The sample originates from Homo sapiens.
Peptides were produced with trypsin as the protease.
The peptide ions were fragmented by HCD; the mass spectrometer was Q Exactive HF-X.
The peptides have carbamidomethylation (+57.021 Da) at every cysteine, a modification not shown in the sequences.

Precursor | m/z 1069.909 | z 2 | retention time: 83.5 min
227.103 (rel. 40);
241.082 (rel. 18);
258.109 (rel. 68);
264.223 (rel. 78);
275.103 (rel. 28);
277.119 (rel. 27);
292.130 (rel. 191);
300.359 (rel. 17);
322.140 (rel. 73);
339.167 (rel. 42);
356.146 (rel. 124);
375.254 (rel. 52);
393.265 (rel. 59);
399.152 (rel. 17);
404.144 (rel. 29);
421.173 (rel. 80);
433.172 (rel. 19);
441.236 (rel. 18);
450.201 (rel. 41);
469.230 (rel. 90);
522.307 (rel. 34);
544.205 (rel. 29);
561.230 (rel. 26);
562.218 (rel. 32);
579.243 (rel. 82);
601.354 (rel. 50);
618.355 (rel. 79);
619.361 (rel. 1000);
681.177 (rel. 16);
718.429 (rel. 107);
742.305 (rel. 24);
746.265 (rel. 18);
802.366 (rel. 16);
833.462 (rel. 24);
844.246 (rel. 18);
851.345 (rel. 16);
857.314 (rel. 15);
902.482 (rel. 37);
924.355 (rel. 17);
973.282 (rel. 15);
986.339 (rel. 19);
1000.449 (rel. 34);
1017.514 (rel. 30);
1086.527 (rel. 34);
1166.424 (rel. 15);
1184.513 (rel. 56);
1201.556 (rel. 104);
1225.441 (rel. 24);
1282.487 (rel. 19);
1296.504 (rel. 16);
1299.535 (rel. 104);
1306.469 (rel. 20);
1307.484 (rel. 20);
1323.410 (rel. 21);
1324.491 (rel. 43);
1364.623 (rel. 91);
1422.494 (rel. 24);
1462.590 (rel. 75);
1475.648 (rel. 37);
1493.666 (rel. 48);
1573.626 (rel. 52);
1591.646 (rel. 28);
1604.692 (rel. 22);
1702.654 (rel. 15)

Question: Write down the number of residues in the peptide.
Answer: Number of residues: 17.

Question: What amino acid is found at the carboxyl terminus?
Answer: K = lysine.

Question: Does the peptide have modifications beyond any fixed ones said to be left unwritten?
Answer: Yes, the following: phosphorylation on S8, phosphorylation on S10 and a SILAC label on K17.

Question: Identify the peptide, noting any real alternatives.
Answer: SAYQEYDS[Phospho]DS[Phospho]DVPEELK[Label:2H(4)] - secure, 99%

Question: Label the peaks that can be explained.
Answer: y(2) at 264.223, y(3) at 393.265, y(4) at 522.307, y(5) at 619.361, y(6) at 718.429, y(7) at 833.462, y(8) at 1000.449, y(10) at 1282.487, b(3) at 322.140, b(4) at 450.201, b(5) at 579.243, b(6) at 742.305, y(3)-H2O at 375.254, y(5)-H2O at 601.354, y(8)-H3PO4 at 902.482, y(9)-H3PO4 at 1017.514, y(10)-H3PO4 at 1184.513, y(11)-H3PO4 at 1299.535, y(12)-H3PO4 at 1462.590, y(13)-H3PO4 at 1591.646, b(4)-NH3 at 433.172, b(5)-H2O at 561.230, b(5)-NH3 at 562.218, b(11)-H3PO4 at 1323.410, PE internal at 227.103, QE internal at 258.109, YQ internal at 292.130, PEE internal at 356.146, YQE internal at 421.173, PEEL internal at 469.230

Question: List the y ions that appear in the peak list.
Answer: y2, y3, y4, y5, y6, y7, y8 and y10.

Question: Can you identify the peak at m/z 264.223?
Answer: m/z 264.223 is labelled y(2), which refers to the last 2 residues (LK), charge 1+.

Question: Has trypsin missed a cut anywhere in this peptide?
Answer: None were missed.